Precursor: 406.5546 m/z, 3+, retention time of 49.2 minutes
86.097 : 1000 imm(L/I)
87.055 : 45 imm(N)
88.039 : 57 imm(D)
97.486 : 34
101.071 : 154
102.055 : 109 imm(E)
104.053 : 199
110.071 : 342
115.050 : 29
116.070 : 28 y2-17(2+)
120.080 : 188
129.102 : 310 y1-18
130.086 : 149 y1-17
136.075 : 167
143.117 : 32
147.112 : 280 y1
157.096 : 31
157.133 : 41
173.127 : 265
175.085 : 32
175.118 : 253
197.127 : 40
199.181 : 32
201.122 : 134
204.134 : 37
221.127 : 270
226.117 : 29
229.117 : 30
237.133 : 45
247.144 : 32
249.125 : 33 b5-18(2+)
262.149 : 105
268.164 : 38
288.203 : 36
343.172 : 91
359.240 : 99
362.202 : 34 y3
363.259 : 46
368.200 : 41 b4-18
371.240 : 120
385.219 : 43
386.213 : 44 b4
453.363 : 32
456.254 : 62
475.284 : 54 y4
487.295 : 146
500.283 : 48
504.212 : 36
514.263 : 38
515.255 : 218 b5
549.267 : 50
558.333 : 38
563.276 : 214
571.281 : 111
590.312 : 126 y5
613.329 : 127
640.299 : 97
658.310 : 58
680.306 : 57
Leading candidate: RGATEIDLNTK
Confidence: near certain, 99%
Formula: C50H88N16O19; Theoretical neutral mass: 1216.6412 Da; Explained intensity: 38%; Backbone bonds with an ion: 6 of 10; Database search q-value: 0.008; Protein match: Probable ATP-dependent permease (ADP1, P25371); Organism: Saccharomyces cerevisiae; Precursor neutral mass: 1216.642 Da; Order not fixed by the main ion series: R1-T4, N9-T10

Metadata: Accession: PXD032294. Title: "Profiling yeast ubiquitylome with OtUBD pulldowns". Source organism: Saccharomyces cerevisiae. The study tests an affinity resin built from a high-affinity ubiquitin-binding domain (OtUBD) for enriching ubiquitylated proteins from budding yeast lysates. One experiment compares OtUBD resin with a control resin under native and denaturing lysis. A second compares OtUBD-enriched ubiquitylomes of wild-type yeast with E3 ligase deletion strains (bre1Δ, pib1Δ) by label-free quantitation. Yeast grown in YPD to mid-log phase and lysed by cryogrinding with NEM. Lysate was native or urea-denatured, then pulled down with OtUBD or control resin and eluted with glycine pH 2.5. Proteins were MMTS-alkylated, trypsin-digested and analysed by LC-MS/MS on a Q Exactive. Sample conditions: material: whole cell lysate, affinity pulldown eluate; medium: YPD; time: mid-exponential phase. Digestion was done with trypsin. Acquired on Q Exactive.